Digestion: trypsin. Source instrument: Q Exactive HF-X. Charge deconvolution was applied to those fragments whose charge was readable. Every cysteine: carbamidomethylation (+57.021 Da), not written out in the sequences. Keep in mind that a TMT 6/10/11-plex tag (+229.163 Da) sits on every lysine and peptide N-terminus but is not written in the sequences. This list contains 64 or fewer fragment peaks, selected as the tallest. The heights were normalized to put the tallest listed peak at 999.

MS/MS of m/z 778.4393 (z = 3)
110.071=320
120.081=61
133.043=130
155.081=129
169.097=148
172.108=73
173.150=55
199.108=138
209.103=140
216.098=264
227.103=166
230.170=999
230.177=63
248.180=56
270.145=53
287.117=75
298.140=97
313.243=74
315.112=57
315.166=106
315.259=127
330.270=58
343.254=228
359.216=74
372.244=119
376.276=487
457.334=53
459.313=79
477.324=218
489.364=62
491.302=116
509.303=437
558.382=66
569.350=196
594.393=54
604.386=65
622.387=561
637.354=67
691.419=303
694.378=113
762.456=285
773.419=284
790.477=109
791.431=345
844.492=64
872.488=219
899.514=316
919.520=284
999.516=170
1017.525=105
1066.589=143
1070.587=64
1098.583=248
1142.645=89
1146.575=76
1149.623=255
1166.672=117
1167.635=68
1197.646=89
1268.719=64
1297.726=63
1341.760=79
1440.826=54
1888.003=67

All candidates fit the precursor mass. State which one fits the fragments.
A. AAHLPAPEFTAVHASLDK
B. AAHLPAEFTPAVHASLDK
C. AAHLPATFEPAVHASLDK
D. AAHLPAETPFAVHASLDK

B, namely AAHLPAEFTPAVHASLDK. Counting the matched b and y ions gives 10 for A, 14 for B, 12 for C and 11 for D.

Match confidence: secure
Interpreted peaks:
110.071: imm. H
120.081: imm. F
230.170: intact tag
270.145: int. TPA
298.140: int. PAE
372.244: b2
376.276: y1
491.302: y2
509.303: b3
594.393: a4
604.386: y3
622.387: b4
691.419: y4
762.456: y5
790.477: b6
899.514: y6
919.520: b7
1066.589: b8
1149.623: b9-18
1166.672: y9
1167.635: b9